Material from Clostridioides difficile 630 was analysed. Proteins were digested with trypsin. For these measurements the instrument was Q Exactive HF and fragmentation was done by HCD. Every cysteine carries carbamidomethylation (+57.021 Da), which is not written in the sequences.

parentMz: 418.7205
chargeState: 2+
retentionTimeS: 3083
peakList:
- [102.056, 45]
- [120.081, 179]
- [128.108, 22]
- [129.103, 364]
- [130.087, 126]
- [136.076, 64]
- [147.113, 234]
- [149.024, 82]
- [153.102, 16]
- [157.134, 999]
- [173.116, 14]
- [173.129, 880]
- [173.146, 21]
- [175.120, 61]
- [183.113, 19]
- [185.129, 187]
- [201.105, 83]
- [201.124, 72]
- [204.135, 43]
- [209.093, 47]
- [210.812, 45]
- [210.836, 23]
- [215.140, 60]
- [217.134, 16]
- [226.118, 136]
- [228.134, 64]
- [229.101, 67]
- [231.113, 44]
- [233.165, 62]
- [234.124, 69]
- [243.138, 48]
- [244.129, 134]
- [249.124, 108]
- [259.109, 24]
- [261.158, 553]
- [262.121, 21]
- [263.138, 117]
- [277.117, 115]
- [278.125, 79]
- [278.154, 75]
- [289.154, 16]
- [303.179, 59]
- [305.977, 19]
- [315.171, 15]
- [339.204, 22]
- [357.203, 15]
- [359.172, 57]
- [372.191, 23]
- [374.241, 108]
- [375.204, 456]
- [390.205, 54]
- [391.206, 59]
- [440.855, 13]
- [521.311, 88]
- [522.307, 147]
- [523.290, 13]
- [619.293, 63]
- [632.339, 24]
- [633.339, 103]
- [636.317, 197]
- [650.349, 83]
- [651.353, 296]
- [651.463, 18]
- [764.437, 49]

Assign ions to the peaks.
147.113 → y1 +K
278.154 → y2 +M
375.204 → y3 +P
636.317 → y5 +NF
201.124 → b2 +SL
315.171 → b3 +N
129.103 → y1-18
130.087 → y1-17
619.293 → y5-17
183.113 → b2-18
173.129 → a2
359.172 → NFP internal
120.081 → immonium F

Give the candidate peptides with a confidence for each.
SLNFPMK (95%)

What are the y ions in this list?
y1, y2, y3 and y5.

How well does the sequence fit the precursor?
The mass error is +0.3 ppm, as the calculated m/z is 418.7204.

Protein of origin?
Transcriptional regulator, MerR family (CD630_14220, Q18BU2), residues 58 to 64.

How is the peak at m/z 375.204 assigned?
Ion y3 is the peak at m/z 375.204: the last 3 residues (PMK), charge 1+.